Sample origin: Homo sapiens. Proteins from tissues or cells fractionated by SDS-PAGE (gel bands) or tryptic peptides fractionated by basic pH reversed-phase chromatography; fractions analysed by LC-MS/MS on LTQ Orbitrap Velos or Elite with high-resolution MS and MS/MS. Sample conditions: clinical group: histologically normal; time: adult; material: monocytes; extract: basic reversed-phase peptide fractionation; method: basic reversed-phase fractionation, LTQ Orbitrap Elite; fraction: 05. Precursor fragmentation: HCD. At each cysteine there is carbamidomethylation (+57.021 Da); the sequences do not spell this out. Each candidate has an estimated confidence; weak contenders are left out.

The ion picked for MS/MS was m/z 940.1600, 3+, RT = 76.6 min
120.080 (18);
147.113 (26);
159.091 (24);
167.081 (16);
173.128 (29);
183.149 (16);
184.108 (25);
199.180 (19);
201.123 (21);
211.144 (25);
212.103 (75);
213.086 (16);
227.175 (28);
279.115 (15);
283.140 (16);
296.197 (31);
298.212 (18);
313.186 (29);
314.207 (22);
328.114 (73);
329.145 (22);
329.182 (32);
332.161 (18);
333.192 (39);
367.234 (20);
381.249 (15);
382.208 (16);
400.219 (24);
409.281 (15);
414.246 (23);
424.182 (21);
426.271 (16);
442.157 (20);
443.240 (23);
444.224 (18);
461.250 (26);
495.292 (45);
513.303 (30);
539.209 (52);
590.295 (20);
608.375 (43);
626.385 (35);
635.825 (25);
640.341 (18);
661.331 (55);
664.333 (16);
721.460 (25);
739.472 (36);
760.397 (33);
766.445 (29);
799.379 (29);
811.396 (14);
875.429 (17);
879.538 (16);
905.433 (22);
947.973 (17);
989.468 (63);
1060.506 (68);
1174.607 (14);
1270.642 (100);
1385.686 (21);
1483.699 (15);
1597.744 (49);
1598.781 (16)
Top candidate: LLSIQALLSAPNPDDPLANDVAEQWK 99%
Molecular formula: C126H200N32O41
Monoisotopic mass: 2817.4549 Da
Error: +1.2 ppm
Share of listed intensity explained: 77%
Cleavages seen: 15 of 25
Protein: Ubiquitin-conjugating enzyme E2 N (UBE2N, P61088)
Neutral mass: 2817.458 Da
Interpreted peaks: 1270.642 = y11+, 212.103 = int(PN), 328.114 = int(PDD), 1060.506 = y9+, 989.468 = y8+, 661.331 = y5+, 539.209 = int(PNPDD), 1597.744 = y14+, 608.375 = b6-H2O+, 333.192 = y2+, 739.472 = b7+, 626.385 = b6+, 760.397 = y6+, 329.182 = int(SIQ), 296.197 = b3-H2O+, 173.128 = int(LS-CO), 799.379 = y14++, 313.186 = int(IQA), 227.175 = b2+, 461.250 = y3+, 147.113 = y1+, 635.825 = y11++, 721.460 = b7-H2O+, 184.108 = int(PN-CO), 211.144 = int(PL), 400.219 = int(SIQA), 159.091 = imm. W, 443.240 = y3-H2O+, 314.207 = b3+, 329.145 = int(NDV), 201.123 = int(LS), 424.182 = int(PNPD), 590.295 = y4+, 442.157 = int(NPDD), 199.180 = a2+, 298.212 = int(ALL), 444.224 = y3-NH3+, 875.429 = y7+, 183.149 = int(PL-CO), 283.140 = int(APN), 426.271 = int(IQAL), 213.086 = int(PD), 409.281 = b4-H2O+